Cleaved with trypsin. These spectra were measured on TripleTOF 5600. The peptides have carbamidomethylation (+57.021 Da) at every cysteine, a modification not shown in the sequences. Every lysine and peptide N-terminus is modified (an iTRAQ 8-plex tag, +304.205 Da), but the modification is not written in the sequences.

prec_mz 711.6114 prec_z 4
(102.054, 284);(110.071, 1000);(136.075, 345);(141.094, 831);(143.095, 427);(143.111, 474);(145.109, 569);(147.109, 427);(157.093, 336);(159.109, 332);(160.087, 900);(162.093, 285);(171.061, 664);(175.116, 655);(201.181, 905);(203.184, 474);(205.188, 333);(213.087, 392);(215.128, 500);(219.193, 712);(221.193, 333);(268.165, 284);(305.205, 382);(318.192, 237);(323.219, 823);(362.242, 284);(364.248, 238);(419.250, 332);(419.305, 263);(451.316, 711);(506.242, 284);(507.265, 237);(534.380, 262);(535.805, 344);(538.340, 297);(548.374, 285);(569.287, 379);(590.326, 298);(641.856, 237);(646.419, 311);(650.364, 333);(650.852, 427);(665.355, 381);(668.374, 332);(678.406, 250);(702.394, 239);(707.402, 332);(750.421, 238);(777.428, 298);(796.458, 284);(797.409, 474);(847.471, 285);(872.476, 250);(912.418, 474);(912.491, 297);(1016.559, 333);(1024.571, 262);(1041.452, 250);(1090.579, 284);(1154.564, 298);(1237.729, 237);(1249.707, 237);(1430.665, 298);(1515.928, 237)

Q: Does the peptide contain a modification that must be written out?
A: Nope.

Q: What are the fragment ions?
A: 175.116 (y(1) +R); 569.287 (y(4) +EQH); 912.418 (y(7) +DEV); 1041.452 (y(8) +E); 1154.564 (y(9) +L); 1430.665 (y(11) +FE); 507.265 (b(2) +SD); 535.805 (b(4) 2+ +MK); 650.852 (b(6) 2+ +ET); 707.402 (b(7) 2+ +I); 641.856 (b(6)-H2O 2+); 364.248 (a(1)); 102.054 (immonium E); 110.071 (immonium H)

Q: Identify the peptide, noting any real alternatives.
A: SDMKETIFELEDEVEQHR
How sure: 99%

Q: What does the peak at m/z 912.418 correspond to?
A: That's y(7) at m/z 912.418, in other words the last 7 residues (DEVEQHR), charge 1+.

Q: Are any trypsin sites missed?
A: Yes; the enzyme missed 1, after K4.

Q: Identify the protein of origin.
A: Cytospin-A (Specc1l, Q2KN98), residues 685 to 702.

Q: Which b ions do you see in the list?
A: b2, b4, b6 and b7.